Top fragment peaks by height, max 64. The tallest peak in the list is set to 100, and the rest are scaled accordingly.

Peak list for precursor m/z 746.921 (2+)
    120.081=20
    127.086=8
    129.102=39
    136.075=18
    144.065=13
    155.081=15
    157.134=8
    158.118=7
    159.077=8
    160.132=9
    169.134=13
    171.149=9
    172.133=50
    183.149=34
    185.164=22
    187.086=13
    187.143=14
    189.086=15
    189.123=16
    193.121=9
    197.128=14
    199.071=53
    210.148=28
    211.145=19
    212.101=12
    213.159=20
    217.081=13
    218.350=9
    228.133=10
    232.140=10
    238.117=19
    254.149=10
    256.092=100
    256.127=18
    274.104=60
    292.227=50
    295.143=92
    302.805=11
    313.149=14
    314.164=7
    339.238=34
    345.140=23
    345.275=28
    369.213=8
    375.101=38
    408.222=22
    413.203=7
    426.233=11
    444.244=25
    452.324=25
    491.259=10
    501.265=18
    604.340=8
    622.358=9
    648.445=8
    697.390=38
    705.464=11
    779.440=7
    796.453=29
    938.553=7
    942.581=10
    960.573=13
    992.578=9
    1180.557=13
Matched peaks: 189.123 is y2, 444.244 is y5, 501.265 is y6, 697.390 is y8, 217.081 is b2, 274.104 is b3, 345.140 is b4, 796.453 is b8, 992.578 is b10, 426.233 is y5-H2O, 199.071 is b2-H2O, 256.092 is b3-H2O, 189.086 is a2, 212.101 is GPG internal, 238.117 is PGT-H2O internal, 254.149 is PVG internal, 256.127 is PGT internal, 313.149 is GPGT internal, 339.238 is PIK internal, 369.213 is PGTL internal, 408.222 is PVGPG internal, 452.324 is PIKI internal, 648.445 is PIKIPV internal
Call: DTGAPIKIPVGPGTLG (very strong)
Chemical formula: C67H113N17O21
Theoretical neutral mass: 1491.8297 Da
Explained intensity: 44%
Bond coverage: 7 of 15
Neutral mass: 1491.827 Da
Residues the ladder does not order: D1-T2, P5-I8, P9-V10, P12-T14, L15-G16

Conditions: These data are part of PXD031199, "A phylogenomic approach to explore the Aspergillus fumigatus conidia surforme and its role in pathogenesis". Experimental condition: material: conidial surface peptides (trypsin shaving); medium: potato dextrose agar. The digesting enzyme was trypsin. The mass spectrometer used for acquisition was Q Exactive HF.